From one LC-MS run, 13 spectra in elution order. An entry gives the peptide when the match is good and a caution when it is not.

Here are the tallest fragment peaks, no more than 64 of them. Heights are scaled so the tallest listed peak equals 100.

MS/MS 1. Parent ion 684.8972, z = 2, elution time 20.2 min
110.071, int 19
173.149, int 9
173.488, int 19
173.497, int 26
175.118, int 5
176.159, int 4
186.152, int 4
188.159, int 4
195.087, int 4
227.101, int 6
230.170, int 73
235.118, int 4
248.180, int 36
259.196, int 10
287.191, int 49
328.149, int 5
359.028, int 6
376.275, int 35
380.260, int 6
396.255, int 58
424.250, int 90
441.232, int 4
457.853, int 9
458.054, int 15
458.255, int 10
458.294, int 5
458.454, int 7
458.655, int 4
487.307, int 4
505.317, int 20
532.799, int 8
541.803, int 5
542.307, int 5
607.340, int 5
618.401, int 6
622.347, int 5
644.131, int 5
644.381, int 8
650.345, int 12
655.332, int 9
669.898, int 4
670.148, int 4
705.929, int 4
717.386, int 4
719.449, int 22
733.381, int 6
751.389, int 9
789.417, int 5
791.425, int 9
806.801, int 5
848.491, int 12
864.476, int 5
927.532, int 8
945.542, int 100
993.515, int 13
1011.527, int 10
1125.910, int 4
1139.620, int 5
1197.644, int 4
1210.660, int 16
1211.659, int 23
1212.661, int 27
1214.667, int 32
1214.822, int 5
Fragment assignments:
* 376.275 = y(1)
* 505.317 = y(2)
* 618.401 = y(3)
* 719.449 = y(4)
* 848.491 = y(5)
* 945.542 = y(6)
* 541.803 = y(7)++
* 287.191 = b(1)
* 424.250 = b(2)
* 650.345 = b(4)
* 751.389 = b(5)
* 864.476 = b(6)
* 993.515 = b(7)
* 487.307 = y(2)-H2O
* 927.532 = y(6)-H2O
* 532.799 = y(7)-H2O++
* 733.381 = b(5)-H2O
* 259.196 = a(1)
* 396.255 = a(2)
* 622.347 = a(4)
* 227.101 = int(PE)
* 235.118 = int(HP)
* 328.149 = int(PET)
* 441.232 = int(PETL)
* 110.071 = Imm-H
* 230.170 = tag ion
* 542.307 = y(7)++ isotope
Suggested sequence: (+229.16)-GHPETLEK(+229.16) - almost certain

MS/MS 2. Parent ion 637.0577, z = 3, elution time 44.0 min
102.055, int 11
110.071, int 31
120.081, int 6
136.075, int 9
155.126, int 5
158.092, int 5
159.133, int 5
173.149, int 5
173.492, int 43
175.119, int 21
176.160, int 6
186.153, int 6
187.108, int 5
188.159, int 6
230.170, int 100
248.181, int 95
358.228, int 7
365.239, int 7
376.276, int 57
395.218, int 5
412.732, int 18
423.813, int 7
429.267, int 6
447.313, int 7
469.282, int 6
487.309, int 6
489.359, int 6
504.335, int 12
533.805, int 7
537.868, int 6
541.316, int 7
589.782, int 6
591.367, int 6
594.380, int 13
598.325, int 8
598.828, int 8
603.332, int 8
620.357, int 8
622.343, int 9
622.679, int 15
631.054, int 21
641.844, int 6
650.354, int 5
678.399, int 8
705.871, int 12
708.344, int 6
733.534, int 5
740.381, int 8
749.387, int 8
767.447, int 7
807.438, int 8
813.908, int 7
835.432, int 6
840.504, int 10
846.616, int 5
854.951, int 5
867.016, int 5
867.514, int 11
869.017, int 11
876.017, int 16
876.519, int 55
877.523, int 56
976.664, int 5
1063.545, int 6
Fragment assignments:
* 376.276 = y(1)
* 733.534 = y(2)
* 846.616 = y(3)
* 423.813 = y(3)++
* 1063.545 = b(7)
* 767.447 = b(9)++
* 631.054 = precursor-H2O+++
* 102.055 = Imm-E
* 120.081 = Imm-F
* 230.170 = tag ion
Suggested sequence: (+229.16)-LFITDDELK(+229.16)K(+229.16) - highly likely

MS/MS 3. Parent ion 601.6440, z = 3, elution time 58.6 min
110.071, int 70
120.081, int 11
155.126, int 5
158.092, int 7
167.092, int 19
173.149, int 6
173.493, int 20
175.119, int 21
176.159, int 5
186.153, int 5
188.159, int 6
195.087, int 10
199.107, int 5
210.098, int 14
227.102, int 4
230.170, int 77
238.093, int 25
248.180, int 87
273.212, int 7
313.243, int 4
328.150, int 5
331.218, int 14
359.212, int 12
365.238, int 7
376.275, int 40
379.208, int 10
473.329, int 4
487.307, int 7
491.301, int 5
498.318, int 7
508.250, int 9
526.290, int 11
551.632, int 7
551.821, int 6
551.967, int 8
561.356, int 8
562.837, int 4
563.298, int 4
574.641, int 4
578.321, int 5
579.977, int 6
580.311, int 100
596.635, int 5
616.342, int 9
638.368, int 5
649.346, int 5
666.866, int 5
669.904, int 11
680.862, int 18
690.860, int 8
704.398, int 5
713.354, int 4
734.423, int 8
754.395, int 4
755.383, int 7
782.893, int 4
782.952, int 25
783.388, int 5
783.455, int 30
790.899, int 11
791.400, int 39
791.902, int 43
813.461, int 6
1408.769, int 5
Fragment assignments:
* 175.119 = y(1)
* 379.208 = y(3)
* 508.250 = y(4)
* 563.298 = y(7)++
* 649.346 = y(9)++
* 359.212 = b(1)
* 158.092 = y(1)-NH3
* 331.218 = a(1)
* 580.311 = precursor-CH4SO+++
* 120.081 = Imm-F
* 230.170 = tag ion
Suggested sequence: (+229.16)-EM(+15.99)ATMK(+229.16)EEFGR - highly likely

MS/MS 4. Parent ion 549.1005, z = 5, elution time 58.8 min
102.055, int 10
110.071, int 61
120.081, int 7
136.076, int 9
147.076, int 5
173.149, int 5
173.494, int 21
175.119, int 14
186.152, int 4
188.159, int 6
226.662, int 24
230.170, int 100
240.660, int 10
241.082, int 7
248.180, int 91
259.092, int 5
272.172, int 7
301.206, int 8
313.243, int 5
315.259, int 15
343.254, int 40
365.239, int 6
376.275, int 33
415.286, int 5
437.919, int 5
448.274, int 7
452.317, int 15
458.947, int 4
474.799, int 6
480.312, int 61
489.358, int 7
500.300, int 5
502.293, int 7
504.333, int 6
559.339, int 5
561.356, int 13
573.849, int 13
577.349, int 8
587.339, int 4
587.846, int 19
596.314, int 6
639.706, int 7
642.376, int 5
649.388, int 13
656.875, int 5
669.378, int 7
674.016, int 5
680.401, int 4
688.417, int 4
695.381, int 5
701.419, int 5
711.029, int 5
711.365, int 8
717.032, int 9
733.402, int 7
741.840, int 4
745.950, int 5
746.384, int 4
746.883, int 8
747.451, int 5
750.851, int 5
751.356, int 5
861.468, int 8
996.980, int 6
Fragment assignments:
* 376.275 = y(1)
* 489.358 = y(2)
* 649.388 = y(3)
* 861.468 = y(5)
* 458.947 = y(7)+++
* 674.016 = y(12)+++
* 717.032 = y(13)+++
* 343.254 = b(1)
* 480.312 = b(2)
* 240.660 = b(2)++
* 315.259 = a(1)
* 452.317 = a(2)
* 102.055 = Imm-E
* 110.071 = Imm-H
* 230.170 = tag ion
Suggested sequence: (+229.16)-LHIEEEEEERK(+229.16)PDC(+57.02)LK(+229.16) - almost certain

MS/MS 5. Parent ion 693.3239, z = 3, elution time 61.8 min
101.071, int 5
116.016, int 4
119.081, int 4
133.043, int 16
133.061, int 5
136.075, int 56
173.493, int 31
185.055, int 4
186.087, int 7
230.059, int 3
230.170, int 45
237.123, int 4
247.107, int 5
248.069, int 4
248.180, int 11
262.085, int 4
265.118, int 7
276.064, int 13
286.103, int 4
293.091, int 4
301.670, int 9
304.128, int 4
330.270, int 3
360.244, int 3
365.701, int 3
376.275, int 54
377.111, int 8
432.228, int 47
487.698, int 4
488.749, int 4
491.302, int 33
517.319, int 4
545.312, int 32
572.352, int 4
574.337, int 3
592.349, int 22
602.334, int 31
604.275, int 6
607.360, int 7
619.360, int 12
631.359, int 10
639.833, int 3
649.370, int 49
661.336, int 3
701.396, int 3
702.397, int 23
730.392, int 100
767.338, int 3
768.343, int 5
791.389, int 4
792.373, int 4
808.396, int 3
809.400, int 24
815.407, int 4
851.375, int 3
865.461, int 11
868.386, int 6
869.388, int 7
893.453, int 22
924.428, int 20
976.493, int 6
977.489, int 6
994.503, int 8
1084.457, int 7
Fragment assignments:
* 376.275 = y(1)
* 491.302 = y(2)
* 592.349 = y(3)
* 649.370 = y(4)
* 809.400 = y(5)
* 924.428 = y(6)
* 1084.457 = y(7)
* 432.228 = b(2)
* 545.312 = b(3)
* 602.334 = b(4)
* 730.392 = b(5)
* 893.453 = b(6)
* 994.503 = b(7)
* 574.337 = y(3)-H2O
* 631.359 = y(4)-H2O
* 791.389 = y(5)-H2O
* 792.373 = y(5)-NH3
* 976.493 = b(7)-H2O
* 517.319 = a(3)
* 702.397 = a(5)
* 865.461 = a(6)
* 186.087 = int(GQ)
* 237.123 = int(YT-CO)
* 247.107 = int(YT-H2O)
* 248.069 = int(C(+57.02)D-CO)
* 262.085 = int(TC(+57.02))
* 265.118 = int(YT)
* 276.064 = int(C(+57.02)D)
* 377.111 = int(TC(+57.02)D)
* 101.071 = Imm-Q
* 133.043 = Imm-C(cam)
* 136.075 = Imm-Y
* 230.170 = tag ion
* 977.489 = b(7)-H2O isotope
Suggested sequence: (+229.16)-SDIGQYTC(+57.02)DC(+57.02)GTDK(+229.16) - almost certain
Probably co-isolated: (+229.16)-DSGDYTITAENASGSK(+229.16) [z=3] - b(4) 604.275, y(4) 607.360, b(5) 767.338, b(6) 868.386

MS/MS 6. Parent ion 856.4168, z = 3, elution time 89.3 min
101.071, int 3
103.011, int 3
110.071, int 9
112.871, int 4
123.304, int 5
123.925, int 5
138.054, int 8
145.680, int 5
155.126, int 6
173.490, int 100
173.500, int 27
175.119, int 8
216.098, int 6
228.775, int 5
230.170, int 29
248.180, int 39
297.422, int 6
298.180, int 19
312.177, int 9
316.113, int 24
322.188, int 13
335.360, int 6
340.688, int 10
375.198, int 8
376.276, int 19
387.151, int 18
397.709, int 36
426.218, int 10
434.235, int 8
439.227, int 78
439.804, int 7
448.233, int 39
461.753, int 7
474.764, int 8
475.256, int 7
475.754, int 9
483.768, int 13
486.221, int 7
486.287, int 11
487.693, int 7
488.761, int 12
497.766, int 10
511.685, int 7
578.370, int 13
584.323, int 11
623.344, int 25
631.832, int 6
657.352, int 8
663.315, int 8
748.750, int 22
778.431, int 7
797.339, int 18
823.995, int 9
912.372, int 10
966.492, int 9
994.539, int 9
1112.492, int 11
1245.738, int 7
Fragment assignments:
* 175.119 = y(1)
* 486.287 = b(2)
* 623.344 = b(3)
* 312.177 = b(3)++
* 340.688 = b(4)++
* 397.709 = b(5)++
* 448.233 = b(6)++
* 497.766 = b(7)++
* 797.339 = y(7)-CH4SO
* 912.372 = y(8)-CH4SO
* 1112.492 = y(10)-CH4SO
* 439.227 = b(6)-H2O++
* 488.761 = b(7)-H2O++
* 101.071 = Imm-Q
* 110.071 = Imm-H
* 230.170 = tag ion
Suggested sequence: (+229.16)-QQHGNTVVGQITVDM(+15.99)MYGGMR - less likely or (+229.16)-QQHGNTVVGQITVDMM(+15.99)YGGMR - less likely or (+229.16)-QQHGNTVVGQITVDMMYGGM(+15.99)R - less likely
The fragments leave the site open.

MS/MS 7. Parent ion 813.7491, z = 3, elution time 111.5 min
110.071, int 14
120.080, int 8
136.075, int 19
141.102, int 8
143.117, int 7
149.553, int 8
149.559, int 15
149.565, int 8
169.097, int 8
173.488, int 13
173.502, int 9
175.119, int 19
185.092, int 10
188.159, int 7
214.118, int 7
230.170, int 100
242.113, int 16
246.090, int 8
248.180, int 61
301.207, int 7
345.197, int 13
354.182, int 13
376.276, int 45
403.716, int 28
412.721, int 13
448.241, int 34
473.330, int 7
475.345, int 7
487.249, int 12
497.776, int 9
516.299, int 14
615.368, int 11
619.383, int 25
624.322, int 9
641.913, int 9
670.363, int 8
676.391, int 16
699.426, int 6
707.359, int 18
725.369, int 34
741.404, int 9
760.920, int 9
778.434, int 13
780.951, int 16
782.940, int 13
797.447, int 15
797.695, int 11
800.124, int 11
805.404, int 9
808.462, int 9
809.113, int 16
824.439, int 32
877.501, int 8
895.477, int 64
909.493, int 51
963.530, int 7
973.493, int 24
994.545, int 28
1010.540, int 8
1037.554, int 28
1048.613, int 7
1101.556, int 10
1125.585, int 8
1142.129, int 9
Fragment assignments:
* 175.119 = y(1)
* 805.404 = y(8)
* 973.493 = y(10)
* 487.249 = y(10)++
* 1101.556 = y(12)
* 624.322 = b(4)
* 725.369 = b(5)
* 824.439 = b(6)
* 895.477 = b(7)
* 994.545 = b(8)
* 1125.585 = b(9)
* 670.363 = y(7)-CH4SO
* 741.404 = y(8)-CH4SO
* 909.493 = y(10)-CH4SO
* 1037.554 = y(12)-CH4SO
* 707.359 = b(5)-H2O
* 136.075 = Imm-Y
* 230.170 = tag ion
Suggested sequence: (+229.16)-SGSYTVAVMNVGAPAAGM(+15.99)NAAVR - highly likely

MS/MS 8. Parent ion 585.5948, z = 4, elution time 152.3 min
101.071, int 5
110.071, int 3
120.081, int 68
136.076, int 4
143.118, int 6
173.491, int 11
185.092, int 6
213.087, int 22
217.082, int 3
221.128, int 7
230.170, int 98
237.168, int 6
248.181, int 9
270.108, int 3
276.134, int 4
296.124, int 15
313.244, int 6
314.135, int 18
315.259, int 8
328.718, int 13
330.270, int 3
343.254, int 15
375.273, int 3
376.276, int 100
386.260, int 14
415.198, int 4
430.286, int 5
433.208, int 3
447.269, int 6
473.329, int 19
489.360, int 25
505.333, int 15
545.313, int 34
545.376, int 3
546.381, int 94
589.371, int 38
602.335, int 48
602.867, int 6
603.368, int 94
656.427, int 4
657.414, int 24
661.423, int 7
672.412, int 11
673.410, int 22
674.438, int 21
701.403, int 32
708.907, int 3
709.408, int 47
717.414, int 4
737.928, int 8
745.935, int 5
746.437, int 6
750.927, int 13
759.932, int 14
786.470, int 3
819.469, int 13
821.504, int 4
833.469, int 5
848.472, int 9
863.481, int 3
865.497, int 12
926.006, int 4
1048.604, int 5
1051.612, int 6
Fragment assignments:
* 376.276 = y(1)
* 489.360 = y(2)
* 546.381 = y(3)
* 674.438 = y(4)
* 821.504 = y(5)
* 343.254 = b(1)
* 430.286 = b(2)
* 545.313 = b(3)
* 602.335 = b(4)
* 701.403 = b(5)
* 848.472 = b(6)
* 603.368 = b(7)++
* 709.408 = b(9)++
* 759.932 = b(10)++
* 833.469 = b(11)++
* 926.006 = b(13)++
* 656.427 = y(4)-H2O
* 657.414 = y(4)-NH3
* 750.927 = b(10)-H2O++
* 315.259 = a(1)
* 673.410 = a(5)
* 185.092 = int(PD-CO)
* 213.087 = int(PD)
* 217.082 = int(DT)
* 276.134 = int(FQ)
* 296.124 = int(PDT-H2O)
* 314.135 = int(PDT)
* 505.333 = int(FK(+229.16))
* 661.423 = int(GVFK(+229.16))
* 717.414 = int(FK(+229.16)PD)
* 101.071 = Imm-Q
* 120.081 = Imm-F
* 230.170 = tag ion
Suggested sequence: (+229.16)-LSDGVFK(+229.16)PDTFQGLK(+229.16) - almost certain
Source protein: Proline and arginine rich end leucine rich repeat protein (PRELP, A0A8D0N186)

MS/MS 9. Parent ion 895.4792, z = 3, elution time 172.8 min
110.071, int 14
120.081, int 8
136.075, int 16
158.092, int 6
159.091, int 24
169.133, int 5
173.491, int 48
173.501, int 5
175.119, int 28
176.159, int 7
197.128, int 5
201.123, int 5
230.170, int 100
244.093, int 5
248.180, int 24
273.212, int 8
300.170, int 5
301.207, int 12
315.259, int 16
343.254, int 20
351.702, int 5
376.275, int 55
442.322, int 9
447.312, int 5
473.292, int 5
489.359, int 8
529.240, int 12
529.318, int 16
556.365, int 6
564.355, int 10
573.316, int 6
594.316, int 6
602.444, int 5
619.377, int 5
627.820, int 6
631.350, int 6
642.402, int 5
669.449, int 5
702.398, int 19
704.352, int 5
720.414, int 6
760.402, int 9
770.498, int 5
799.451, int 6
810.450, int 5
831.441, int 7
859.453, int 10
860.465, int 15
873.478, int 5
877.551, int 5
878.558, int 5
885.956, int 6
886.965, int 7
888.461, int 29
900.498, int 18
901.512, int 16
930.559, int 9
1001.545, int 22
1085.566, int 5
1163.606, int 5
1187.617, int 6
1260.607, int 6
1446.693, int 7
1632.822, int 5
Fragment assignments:
* 376.275 = y(1)
* 702.398 = y(4)
* 351.702 = y(4)++
* 900.498 = y(6)
* 473.292 = b(3)
* 760.402 = b(6)
* 888.461 = b(7)
* 1001.545 = b(8)
* 1187.617 = b(9)
* 860.465 = a(7)
* 159.091 = Imm-W
* 230.170 = tag ion
Suggested sequence: (+229.16)-SGVTGEQIWLQINEPTPNDK(+229.16) - highly likely

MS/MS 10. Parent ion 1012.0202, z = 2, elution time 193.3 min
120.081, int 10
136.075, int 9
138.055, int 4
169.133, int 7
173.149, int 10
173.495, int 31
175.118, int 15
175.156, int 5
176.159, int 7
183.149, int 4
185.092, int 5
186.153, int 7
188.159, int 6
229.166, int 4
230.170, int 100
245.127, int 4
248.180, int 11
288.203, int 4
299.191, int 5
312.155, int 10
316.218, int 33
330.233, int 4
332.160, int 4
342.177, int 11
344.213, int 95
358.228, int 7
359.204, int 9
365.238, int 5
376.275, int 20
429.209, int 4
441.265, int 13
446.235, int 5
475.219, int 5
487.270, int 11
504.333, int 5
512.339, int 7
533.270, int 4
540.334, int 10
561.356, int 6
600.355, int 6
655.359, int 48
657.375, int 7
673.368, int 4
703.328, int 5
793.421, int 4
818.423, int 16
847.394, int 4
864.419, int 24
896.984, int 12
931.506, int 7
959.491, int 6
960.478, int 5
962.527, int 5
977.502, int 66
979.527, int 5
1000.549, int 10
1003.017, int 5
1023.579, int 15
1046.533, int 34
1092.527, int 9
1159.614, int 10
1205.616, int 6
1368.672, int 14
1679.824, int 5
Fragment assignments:
* 175.118 = y(1)
* 359.204 = y(3)
* 446.235 = y(4)
* 533.270 = y(5)
* 864.419 = y(8)
* 977.502 = y(9)
* 1092.527 = y(10)
* 1205.616 = y(11)
* 1368.672 = y(12)
* 1679.824 = y(15)
* 344.213 = b(1)
* 441.265 = b(2)
* 540.334 = b(3)
* 655.359 = b(4)
* 818.423 = b(5)
* 931.506 = b(6)
* 1046.533 = b(7)
* 1159.614 = b(8)
* 245.127 = y(2)-NH3
* 342.177 = y(3)-NH3
* 429.209 = y(4)-NH3
* 847.394 = y(8)-NH3
* 959.491 = y(9)-H2O
* 960.478 = y(9)-NH3
* 316.218 = a(1)
* 512.339 = a(3)
* 1003.017 = precursor-H2O++
* 185.092 = int(SP)
* 312.155 = int(PVD)
* 332.160 = int(PFS)
* 475.219 = int(PVDY)
* 703.328 = int(PVDYID)
* 120.081 = Imm-F
* 136.075 = Imm-Y
* 230.170 = tag ion
Suggested sequence: (+229.16)-NPVDYIDLPFSSSPSR - almost certain

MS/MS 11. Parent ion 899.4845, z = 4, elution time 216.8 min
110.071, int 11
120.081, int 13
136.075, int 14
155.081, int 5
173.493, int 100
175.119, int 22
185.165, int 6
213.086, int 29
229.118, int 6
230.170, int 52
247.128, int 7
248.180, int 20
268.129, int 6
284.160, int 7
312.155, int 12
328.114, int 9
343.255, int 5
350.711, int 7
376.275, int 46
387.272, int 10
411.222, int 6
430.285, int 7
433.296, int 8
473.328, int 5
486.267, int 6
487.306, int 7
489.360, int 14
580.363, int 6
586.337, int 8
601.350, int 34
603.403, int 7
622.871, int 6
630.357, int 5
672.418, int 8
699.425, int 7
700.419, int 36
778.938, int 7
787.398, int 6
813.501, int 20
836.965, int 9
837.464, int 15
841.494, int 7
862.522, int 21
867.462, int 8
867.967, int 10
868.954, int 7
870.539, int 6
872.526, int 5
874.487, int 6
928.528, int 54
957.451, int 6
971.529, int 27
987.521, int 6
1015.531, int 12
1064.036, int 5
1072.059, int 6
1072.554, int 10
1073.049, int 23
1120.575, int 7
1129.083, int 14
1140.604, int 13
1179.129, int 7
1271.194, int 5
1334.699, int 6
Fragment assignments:
* 175.119 = y(1)
* 387.272 = y(3)
* 630.357 = y(6)
* 874.487 = y(8)
* 971.529 = y(9)
* 486.267 = y(9)++
* 836.965 = y(13)++
* 1015.531 = y(17)++
* 1072.554 = y(18)++
* 1129.083 = y(19)++
* 430.285 = b(2)
* 487.306 = b(3)
* 601.350 = b(4)
* 700.419 = b(5)
* 813.501 = b(6)
* 928.528 = b(7)
* 1140.604 = b(9)
* 1064.036 = y(18)-NH3++
* 1120.575 = y(19)-NH3++
* 672.418 = a(5)
* 312.155 = int(PDV)
* 328.114 = int(DPD)
* 411.222 = int(PDVV)
* 120.081 = Imm-F
* 230.170 = tag ion
* 837.464 = y(13)++ isotope
* 1073.049 = y(18)++ isotope
Suggested sequence: (+229.16)-SLGNVIDPDVVINGGQDQSK(+229.16)EPPFGADVLR - almost certain
Source protein: Isoleucine--tRNA ligase, mitochondrial (IARS2, A0A0B8RZH4)

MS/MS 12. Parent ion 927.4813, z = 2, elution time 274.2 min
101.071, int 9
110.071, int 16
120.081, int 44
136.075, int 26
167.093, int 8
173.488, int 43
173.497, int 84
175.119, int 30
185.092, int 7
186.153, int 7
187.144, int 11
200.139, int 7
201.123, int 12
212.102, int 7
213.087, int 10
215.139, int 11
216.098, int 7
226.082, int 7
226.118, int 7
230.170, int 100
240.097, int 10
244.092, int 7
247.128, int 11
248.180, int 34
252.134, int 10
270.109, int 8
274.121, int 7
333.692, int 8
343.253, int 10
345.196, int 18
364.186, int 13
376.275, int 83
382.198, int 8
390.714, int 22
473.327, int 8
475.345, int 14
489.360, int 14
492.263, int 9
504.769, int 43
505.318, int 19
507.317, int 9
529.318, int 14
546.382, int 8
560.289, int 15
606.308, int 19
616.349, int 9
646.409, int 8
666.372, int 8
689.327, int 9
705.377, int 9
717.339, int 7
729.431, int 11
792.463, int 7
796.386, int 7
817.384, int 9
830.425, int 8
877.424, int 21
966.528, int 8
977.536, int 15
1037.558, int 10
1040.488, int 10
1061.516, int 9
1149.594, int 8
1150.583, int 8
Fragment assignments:
* 175.119 = y(1)
* 977.536 = y(8)
* 1149.594 = y(10)
* 345.196 = b(1)
* 492.263 = b(2)
* 606.308 = b(3)
* 705.377 = b(4)
* 877.424 = b(6)
* 1040.488 = b(7)
* 101.071 = Imm-Q
* 120.081 = Imm-F
* 136.075 = Imm-Y
* 230.170 = tag ion
Suggested sequence: (+229.16)-DFNVGDYIQAVLDR - almost certain

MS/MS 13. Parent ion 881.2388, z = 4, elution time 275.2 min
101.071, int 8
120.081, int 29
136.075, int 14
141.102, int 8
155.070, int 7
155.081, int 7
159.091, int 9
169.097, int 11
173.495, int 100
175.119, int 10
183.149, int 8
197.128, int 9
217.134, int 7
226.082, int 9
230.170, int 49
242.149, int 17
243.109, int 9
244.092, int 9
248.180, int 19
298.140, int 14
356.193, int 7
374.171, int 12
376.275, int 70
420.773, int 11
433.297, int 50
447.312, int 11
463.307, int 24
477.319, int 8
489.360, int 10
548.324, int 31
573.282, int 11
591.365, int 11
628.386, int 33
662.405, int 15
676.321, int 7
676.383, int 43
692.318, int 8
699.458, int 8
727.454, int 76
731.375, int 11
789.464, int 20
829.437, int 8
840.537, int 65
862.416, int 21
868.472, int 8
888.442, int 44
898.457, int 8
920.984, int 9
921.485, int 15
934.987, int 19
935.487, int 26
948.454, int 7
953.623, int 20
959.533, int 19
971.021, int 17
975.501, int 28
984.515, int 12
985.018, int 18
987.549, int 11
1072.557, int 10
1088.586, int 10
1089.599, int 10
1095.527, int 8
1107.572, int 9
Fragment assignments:
* 376.275 = y(1)
* 433.297 = y(2)
* 548.324 = y(3)
* 676.383 = y(4)
* 789.464 = y(5)
* 1107.572 = y(16)++
* 628.386 = b(4)
* 727.454 = b(5)
* 840.537 = b(6)
* 953.623 = b(7)
* 699.458 = a(5)
* 356.193 = int(IQN)
* 101.071 = Imm-Q
* 136.075 = Imm-Y
* 230.170 = tag ion
Suggested sequence: (+229.16)-GLVEVIIQNLTEDDK(+229.16)GSYTAQLQDGK(+229.16) - highly likely
Source protein: Myomesin-3 (MYOM3, A0A4X1VZ22)

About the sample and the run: The sample is from Sus scrofa domesticus. The sample: strain: Large White; material: myocardial tissue. Protein digestion was performed with trypsin. Setup: Orbitrap Fusion, HCD.